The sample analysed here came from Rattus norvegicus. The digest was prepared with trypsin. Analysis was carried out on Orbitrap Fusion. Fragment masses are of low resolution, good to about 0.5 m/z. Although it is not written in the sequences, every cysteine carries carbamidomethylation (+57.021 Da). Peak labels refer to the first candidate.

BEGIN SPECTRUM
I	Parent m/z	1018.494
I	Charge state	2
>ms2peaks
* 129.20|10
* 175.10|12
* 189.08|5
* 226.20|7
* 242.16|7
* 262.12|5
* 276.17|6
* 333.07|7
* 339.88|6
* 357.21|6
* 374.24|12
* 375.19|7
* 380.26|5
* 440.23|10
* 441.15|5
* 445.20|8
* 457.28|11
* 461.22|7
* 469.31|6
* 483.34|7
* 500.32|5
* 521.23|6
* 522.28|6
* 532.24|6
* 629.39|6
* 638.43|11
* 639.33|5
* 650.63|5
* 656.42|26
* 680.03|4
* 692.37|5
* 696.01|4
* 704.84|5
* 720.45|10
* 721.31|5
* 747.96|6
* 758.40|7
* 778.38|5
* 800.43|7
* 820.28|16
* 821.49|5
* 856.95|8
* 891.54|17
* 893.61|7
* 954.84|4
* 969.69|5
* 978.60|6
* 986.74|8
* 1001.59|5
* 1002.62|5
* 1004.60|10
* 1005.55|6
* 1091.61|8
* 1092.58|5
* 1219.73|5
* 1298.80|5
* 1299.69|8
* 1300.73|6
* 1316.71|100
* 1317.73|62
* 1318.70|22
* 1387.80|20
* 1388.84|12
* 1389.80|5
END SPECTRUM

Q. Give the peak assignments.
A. 175.10 (y1+), 445.20 (y4+), 532.24 (y5+), 820.28 (y8+), 891.54 (y9+), 1004.60 (y10+), 1091.61 (y11+), 1219.73 (y12+), 1316.71 (y13+), 1387.80 (y14+), 189.08 (b2+), 521.23 (b5+), 720.45 (b7+), 629.39 (y6-NH3+), 1298.80 (y13-H2O+), 1299.69 (y13-NH3+), 242.16 (b3-H2O+), 800.43 (b8-NH3+), 692.37 (a7+), 374.24 (b4+ or y3+), 721.31 (b7+ 13C), 1005.55 (y10+ 13C), 1092.58 (y11+ 13C), 1300.73 (y13-NH3+ 13C), 1317.73 (y13+ 13C), 1388.84 (y14+ 13C)

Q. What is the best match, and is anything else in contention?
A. TSANM(ox)KAPQSLASSNSAQAR
Confidence: near certain, 99%
Not ruled out: none

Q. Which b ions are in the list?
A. b2, b5 and b7.